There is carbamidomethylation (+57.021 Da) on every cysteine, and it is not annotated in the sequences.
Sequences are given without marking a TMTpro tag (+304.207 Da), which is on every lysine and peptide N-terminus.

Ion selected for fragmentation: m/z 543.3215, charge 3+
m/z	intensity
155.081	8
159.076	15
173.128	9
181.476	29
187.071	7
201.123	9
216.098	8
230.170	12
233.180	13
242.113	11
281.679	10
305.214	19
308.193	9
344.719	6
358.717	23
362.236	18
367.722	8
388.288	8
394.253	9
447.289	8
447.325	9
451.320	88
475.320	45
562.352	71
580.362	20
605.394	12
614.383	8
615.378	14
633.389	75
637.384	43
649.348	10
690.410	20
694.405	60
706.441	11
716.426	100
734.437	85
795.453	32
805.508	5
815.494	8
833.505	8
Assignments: [(451.320, "y1 +K"), (580.362, "y2 +Q[Deamidated]"), (637.384, "y3 +G"), (694.405, "y4 +G"), (795.453, "y5 +T"), (362.236, "b1 +G"), (475.320, "b2 +L"), (562.352, "b3 +S"), (633.389, "b4 +A"), (734.437, "b5 +T"), (833.505, "b6 +V"), (615.378, "b4-H2O"), (716.426, "b5-H2O"), (815.494, "b6-H2O"), (447.325, "a2"), (605.394, "a4"), (706.441, "a5"), (805.508, "a6"), (159.076, "internal-SA"), (173.128, "internal-LS-CO"), (187.071, "internal-GQ[Deamidated]"), (201.123, "internal-LS"), (216.098, "internal-TGG"), (305.214, "intact tag")]
Plausible peptides:
#1 GLSATVTGGQ[Deamidated]K, probability 99%
Modified residues: deamidation on Q10
Elemental formula: C58[13C]14H124N14[15N]4O23
Precursor error: -0.7 ppm
Matched intensity: 80%
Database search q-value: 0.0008
Neutral mass: 1626.943 Da
Order taken from the database: none

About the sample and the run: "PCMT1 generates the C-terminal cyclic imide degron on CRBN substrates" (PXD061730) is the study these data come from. Organisms in this study: Homo sapiens and Mus musculus. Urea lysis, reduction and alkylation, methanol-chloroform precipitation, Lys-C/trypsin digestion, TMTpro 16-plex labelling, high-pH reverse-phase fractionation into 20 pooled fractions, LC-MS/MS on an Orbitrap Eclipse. Sample details: run type: fraction series; material: hippocampus; tmt channels: wild type and Crbn knockout mice (4 each); fraction: 10. Digestion protease: trypsin. Fragmentation was carried out by HCD, with Orbitrap Eclipse as the instrument.